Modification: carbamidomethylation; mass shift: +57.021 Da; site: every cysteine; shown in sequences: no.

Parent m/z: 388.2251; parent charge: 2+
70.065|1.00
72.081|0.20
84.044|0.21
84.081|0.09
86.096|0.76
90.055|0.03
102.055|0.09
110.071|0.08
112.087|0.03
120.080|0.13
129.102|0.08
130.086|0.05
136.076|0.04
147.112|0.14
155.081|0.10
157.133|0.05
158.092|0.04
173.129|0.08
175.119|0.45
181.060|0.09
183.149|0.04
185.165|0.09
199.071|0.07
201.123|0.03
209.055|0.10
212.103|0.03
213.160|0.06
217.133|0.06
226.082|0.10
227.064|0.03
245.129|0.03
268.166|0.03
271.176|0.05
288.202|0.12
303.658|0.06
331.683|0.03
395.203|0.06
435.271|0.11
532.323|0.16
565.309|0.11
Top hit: IPGIYGR - 0.98
Calculated mass: 774.4388 Da
Mass error: -4.1 ppm
Matched intensity: 53%
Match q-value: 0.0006
Protein: Structural maintenance of chromosomes protein 4 (SMC4, Q9NTJ3)
Protein's organism: Homo sapiens
Order not fixed by the main ion series: Y5-G6
Ions assigned:
Imm-P	70.07
Imm-L/I	86.10
Imm-R-NH3	112.09
Imm-Y	136.08
PG internal	155.08
y1-NH3	158.09
y1	175.12
a2	183.15
b3	268.17
y6 2+	331.68
y3	395.20
y5	565.31

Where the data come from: The study's record names Caenorhabditis elegans and Homo sapiens. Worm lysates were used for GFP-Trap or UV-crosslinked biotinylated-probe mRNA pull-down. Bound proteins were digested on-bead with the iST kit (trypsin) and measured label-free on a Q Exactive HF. Proteins were proteolysed with trypsin. Spectra were acquired by HCD fragmentation; the instrument was Q Exactive HF.